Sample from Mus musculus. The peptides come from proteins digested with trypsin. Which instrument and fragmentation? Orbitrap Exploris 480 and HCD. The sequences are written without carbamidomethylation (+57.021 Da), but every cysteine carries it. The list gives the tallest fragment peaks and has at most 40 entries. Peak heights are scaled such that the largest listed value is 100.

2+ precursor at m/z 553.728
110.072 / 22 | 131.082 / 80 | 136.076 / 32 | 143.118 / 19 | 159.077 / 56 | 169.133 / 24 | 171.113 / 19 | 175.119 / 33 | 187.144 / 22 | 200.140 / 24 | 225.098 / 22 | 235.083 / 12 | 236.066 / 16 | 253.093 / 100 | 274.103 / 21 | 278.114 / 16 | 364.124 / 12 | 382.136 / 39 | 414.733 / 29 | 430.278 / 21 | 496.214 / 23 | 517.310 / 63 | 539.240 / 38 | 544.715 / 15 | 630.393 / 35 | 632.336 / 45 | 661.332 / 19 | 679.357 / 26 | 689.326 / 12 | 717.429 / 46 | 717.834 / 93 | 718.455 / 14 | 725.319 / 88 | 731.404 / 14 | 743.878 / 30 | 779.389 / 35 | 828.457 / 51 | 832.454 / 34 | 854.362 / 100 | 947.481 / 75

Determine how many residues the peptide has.
Number of residues: 8.

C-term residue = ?
That is arginine (R).

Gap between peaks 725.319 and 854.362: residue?
The gap equals 129.043 and corresponds to glutamate (E), which has a residue mass of 129.043.

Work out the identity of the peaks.
175.119 (y1), 539.240 (y4), 725.319 (y5), 854.362 (y6), 496.214 (y7^2), 253.093 (b2), 382.136 (b3), 235.083 (b2-H2O), 364.124 (b3-H2O), 225.098 (a2), 110.072 (H immonium)

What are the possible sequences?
{"DHEWGFCR": 0.99}
Another precursor seems to contribute: SADDSLSGVVR, charge 2, m/z 553.28; its peaks: 159.077 (b2), 274.103 (b3), 430.278 (y4), 517.310 (y5), 630.393 (y6), 717.429 (y7), 832.454 (y8), 947.481 (y9)